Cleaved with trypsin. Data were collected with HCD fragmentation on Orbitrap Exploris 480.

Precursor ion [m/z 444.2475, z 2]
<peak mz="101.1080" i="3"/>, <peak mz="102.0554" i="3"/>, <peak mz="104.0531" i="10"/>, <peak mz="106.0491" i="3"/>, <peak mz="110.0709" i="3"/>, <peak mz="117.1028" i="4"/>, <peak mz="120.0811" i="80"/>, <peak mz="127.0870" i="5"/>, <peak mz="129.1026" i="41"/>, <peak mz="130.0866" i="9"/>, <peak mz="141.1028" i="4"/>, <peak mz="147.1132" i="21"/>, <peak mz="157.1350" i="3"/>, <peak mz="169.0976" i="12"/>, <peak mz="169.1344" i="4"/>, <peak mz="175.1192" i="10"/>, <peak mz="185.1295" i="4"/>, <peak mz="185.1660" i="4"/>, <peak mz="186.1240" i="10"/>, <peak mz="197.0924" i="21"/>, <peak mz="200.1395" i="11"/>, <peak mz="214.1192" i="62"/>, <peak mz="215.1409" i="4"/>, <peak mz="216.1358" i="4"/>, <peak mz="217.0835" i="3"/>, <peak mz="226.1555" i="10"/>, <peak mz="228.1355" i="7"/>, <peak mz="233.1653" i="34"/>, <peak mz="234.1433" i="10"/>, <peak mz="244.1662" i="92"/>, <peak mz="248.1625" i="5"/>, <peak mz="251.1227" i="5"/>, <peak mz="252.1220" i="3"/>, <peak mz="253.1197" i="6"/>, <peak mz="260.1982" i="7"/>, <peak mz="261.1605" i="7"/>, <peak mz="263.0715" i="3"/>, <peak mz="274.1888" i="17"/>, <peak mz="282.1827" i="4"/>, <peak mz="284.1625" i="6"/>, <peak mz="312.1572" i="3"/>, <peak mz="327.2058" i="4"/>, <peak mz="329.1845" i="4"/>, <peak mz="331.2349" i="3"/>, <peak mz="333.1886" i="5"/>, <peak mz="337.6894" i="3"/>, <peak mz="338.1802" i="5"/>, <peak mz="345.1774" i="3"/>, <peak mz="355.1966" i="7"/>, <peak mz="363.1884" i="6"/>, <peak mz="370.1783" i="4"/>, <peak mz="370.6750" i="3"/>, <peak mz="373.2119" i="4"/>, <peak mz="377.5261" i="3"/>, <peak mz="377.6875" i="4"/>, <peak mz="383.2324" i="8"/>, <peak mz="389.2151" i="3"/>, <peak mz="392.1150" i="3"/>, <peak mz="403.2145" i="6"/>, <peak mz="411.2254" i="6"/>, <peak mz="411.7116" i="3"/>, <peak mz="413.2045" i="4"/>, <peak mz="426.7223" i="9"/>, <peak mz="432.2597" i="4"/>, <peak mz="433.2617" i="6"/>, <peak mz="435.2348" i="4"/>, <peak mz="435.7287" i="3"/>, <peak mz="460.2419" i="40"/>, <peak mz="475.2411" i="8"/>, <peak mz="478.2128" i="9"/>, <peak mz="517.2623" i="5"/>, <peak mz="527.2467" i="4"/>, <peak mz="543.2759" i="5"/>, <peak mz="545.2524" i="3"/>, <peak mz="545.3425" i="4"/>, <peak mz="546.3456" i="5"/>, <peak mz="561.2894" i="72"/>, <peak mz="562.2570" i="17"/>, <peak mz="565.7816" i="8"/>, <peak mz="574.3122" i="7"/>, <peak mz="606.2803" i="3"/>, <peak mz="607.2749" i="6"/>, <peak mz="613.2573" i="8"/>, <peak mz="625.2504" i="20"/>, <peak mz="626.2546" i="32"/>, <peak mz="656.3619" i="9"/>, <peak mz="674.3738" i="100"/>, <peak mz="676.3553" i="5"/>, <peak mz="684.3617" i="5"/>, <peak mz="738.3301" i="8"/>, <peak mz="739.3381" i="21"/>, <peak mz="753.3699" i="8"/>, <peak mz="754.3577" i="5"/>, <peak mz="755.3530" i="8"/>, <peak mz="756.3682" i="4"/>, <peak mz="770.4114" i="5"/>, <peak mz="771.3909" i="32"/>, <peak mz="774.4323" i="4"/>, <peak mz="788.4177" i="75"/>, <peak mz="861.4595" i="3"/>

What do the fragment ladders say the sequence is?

In neutral form, the 2+ precursor at m/z 444.2475 has a mass of 886.480 Da.

Stepping through the y ions from the C-terminus, beginning from water plus a proton (19.018):
y1 147.1132: +128.0954 = K
y2 244.1662: +97.0530 = P
y3 373.2119: +129.0457 = E
y4 460.2419: +87.0300 = S
y5 561.2894: +101.0475 = T
y6 674.3738: +113.0844 = L/I
y7 788.4177: +114.0439 = N
MH+ exceeds the last y ion by 99.07, corresponding to V

b ions: N-terminus first, starting mass one proton (1.007):
b2 214.1192: +213.1119 = a gap, perhaps G + R, or N + V
b3 327.2058: +113.0866 = L/I

The peptide in the match is VNLTSEPK, at 886.476 Da by calculation. The steps do not tell L from I, so the letters chosen there are not shown by the ladders.

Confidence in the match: secure
Labelled peaks: {"101.1080": "K immonium", "102.0554": "E immonium", "129.1026": "y1-H2O", "130.0866": "y1-NH3", "147.1132": "y1", "186.1240": "a2", "197.0924": "b2-NH3", "200.1395": "internal NL-CO", "214.1192": "b2", "215.1409": "internal LT", "217.0835": "internal SE", "226.1555": "y2-H2O", "228.1355": "internal NL", "244.1662": "y2", "327.2058": "b3", "329.1845": "internal NLT", "337.6894": "y6 2+", "355.1966": "y3-H2O", "373.2119": "y3", "411.2254": "b4-NH3", "435.7287": "precursor-NH3 2+", "460.2419": "y4", "543.2759": "y5-H2O", "561.2894": "y5", "656.3619": "y6-H2O", "674.3738": "y6", "770.4114": "y7-H2O", "771.3909": "y7-NH3", "788.4177": "y7"}